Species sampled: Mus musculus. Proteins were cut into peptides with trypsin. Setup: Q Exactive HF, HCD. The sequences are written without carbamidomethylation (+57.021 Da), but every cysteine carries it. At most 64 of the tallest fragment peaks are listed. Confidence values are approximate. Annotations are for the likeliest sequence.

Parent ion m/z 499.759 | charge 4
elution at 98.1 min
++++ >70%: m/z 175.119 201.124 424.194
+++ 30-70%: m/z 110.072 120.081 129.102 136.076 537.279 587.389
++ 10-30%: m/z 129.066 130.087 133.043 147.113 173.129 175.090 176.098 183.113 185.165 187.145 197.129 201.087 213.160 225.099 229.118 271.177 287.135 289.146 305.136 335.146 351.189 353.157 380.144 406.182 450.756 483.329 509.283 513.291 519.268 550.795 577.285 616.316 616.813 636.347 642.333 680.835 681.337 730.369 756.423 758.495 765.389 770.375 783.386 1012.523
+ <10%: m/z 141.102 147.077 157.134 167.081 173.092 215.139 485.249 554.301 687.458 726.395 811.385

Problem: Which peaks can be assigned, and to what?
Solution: imm. H = 110.072; internal AE-CO = 173.092; y1 = 175.119; internal LV-CO = 185.165; internal AE = 201.087; internal VE-CO = 201.124; internal LV = 213.160; b2 = 225.099; internal VE = 229.118; internal SQA = 287.135; b3-H2O = 335.146; b3 = 353.157; b4-H2O = 406.182; b4 = 424.194; y7++ = 450.756; internal EQAR = 485.249; a5 = 509.283; y4-NH3 = 513.291; b5-H2O = 519.268; b5 = 537.279; y9++ = 550.795; y10++ = 616.316; y10++ iso1 = 616.813; b6 = 636.347; y5-NH3 = 642.333; y11++ = 680.835; y11++ iso1 = 681.337; y12++ = 730.369; b7 = 765.389; y8-NH3 = 1012.523

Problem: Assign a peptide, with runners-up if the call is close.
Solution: HSQALVEMAEQLEQARR
Conf.: 99%
Other possibilities: none in contention

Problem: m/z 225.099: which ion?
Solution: The ion b2 accounts for m/z 225.099: the first 2 residues (HS), charge 1+.

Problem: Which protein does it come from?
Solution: Myosin-14 (Myh14, Q6URW6), residues 1222 to 1238.